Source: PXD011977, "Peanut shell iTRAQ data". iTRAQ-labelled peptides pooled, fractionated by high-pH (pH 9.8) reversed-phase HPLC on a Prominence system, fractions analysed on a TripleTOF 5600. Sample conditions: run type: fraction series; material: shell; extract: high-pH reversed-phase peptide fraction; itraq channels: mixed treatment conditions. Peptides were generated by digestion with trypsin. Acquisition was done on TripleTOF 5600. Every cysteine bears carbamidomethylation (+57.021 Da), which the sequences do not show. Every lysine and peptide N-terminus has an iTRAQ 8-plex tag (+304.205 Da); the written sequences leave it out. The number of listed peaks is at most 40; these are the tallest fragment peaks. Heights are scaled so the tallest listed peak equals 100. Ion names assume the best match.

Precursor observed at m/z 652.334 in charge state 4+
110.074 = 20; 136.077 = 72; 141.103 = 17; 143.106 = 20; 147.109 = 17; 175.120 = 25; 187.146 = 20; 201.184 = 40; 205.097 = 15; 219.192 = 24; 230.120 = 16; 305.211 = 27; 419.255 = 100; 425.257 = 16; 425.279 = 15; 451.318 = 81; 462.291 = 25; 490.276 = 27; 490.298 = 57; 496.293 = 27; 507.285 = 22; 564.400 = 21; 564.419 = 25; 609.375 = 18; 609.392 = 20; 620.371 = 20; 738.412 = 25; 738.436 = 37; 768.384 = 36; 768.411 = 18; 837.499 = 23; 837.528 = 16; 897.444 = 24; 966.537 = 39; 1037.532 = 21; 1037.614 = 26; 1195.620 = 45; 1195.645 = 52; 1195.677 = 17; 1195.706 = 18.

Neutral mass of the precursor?
Taking the proton mass 1.00728 off the m/z and then multiplying by 4 gives 2605.307 Da.

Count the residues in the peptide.
Residues: 21.

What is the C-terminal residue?
Arginine (R)

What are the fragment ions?
y1	175.12
y3	425.26
y4	496.29
y5	609.38
y6	738.44
y7	837.50
y8	966.54
y11	1195.65
b1	419.26
b2	490.30
b4	768.38
a2	462.29
immonium H	110.07
immonium Y	136.08
intact tag	305.21

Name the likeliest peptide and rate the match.
NAYDENADTISAAEVELAHLR, probability 99%